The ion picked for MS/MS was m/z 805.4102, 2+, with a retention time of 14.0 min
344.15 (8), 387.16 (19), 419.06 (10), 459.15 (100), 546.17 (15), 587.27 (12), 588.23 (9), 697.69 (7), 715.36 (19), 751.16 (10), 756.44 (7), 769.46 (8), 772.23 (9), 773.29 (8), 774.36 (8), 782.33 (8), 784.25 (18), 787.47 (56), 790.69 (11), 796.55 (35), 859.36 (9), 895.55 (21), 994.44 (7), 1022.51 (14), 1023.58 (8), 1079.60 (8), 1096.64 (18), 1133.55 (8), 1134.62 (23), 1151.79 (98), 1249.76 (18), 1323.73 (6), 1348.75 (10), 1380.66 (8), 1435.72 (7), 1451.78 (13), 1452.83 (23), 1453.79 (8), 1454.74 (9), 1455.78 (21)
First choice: [TMT6plex]-GGDQQSGYGK[Acetyl]VSR
Probability correct: 99%
Theoretical neutral mass: 1608.8059 Da
Backbone bonds with an ion: 11 of 12
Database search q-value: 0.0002
Taxon: Homo sapiens
Observed mass: 1608.806 Da
Peak identities: 459.15 b3 | 1151.79 y10 | 796.55 parent-H2O++ | 1134.62 y10-NH3 | 895.55 y8 | 715.36 b5 | 1249.76 b10 | 784.25 b6-H2O | 1022.51 b8 | 587.27 b4 | 1348.75 b11 | 859.36 b7 | 774.36 a6 | 344.15 b2 | 1133.55 y10-H2O | 1079.60 b9 | 994.44 a8 | 1435.72 b12 | 1323.73 y12

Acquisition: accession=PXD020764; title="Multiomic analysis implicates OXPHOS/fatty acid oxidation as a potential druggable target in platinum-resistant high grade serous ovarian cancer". Species sampled: Homo sapiens. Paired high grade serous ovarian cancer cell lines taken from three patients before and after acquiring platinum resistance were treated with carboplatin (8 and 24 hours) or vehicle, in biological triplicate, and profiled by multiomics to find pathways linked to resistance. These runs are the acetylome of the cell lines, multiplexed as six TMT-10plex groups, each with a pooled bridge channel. Experimental condition: material: cells; health: high grade serous ovarian cancer; extract: acetyl-lysine peptide enrichment (acetylome); multiplexed conditions: cell line pairs (platinum-sensitive and resistant), carboplatin 8 h, 24 h or vehicle, plus bridge channel. Proteins were subjected to digestion with trypsin. These are CID spectra acquired on Orbitrap Fusion. Fragment m/z values are accurate only to about 0.5.